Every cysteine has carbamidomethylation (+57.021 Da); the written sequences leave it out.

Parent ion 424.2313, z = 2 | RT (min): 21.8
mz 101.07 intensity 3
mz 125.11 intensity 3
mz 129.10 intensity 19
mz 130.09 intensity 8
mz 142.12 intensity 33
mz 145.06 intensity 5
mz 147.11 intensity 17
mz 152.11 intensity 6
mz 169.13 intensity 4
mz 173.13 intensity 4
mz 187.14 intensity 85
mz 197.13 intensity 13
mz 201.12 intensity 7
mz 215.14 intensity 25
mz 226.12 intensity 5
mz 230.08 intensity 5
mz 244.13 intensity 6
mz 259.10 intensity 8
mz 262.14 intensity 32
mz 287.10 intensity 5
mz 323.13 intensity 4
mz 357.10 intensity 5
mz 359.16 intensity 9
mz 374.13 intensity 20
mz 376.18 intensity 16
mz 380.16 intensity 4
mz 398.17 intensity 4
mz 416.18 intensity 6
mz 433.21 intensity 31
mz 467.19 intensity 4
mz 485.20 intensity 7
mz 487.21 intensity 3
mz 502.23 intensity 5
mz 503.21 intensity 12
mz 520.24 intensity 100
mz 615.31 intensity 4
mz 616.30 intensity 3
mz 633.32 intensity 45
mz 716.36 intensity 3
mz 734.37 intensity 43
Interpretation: ITISGNDK (near certain, 99%)
Mods: none | Mass error: +3.9 ppm | Bonds covered: 7 of 7 | Measured neutral mass: 846.448 Da | Residues the ladder does not order: none
Assignments:
mz 101.07 intensity 3 = unknown
mz 125.11 intensity 3 = unknown
mz 129.10 intensity 19 = y1-H2O
mz 130.09 intensity 8 = y1-NH3
mz 142.12 intensity 33 = unknown
mz 145.06 intensity 5 = int(SG)
mz 147.11 intensity 17 = y1
mz 152.11 intensity 6 = unknown
mz 169.13 intensity 4 = unknown
mz 173.13 intensity 4 = int(IS-CO)
mz 187.14 intensity 85 = a2
mz 197.13 intensity 13 = b2-H2O
mz 201.12 intensity 7 = int(IS)
mz 215.14 intensity 25 = b2
mz 226.12 intensity 5 = unknown
mz 230.08 intensity 5 = int(ND)
mz 244.13 intensity 6 = y2-H2O
mz 259.10 intensity 8 = int(SGN)
mz 262.14 intensity 32 = y2
mz 287.10 intensity 5 = int(GND)
mz 323.13 intensity 4 = unknown
mz 357.10 intensity 5 = unknown
mz 359.16 intensity 9 = y3-NH3
mz 374.13 intensity 20 = int(SGND)
mz 376.18 intensity 16 = y3
mz 380.16 intensity 4 = unknown
mz 398.17 intensity 4 = unknown
mz 416.18 intensity 6 = y4-NH3
mz 433.21 intensity 31 = y4
mz 467.19 intensity 4 = unknown
mz 485.20 intensity 7 = unknown
mz 487.21 intensity 3 = unknown
mz 502.23 intensity 5 = y5-H2O
mz 503.21 intensity 12 = y5-NH3
mz 520.24 intensity 100 = y5
mz 615.31 intensity 4 = y6-H2O
mz 616.30 intensity 3 = y6-NH3
mz 633.32 intensity 45 = y6
mz 716.36 intensity 3 = y7-H2O
mz 734.37 intensity 43 = y7

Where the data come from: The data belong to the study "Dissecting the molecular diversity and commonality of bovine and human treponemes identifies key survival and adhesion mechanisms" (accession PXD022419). Recorded for this sample: material: cell pellet. The peptides come from proteins digested with trypsin. Measurements were performed with Q Exactive as the instrument.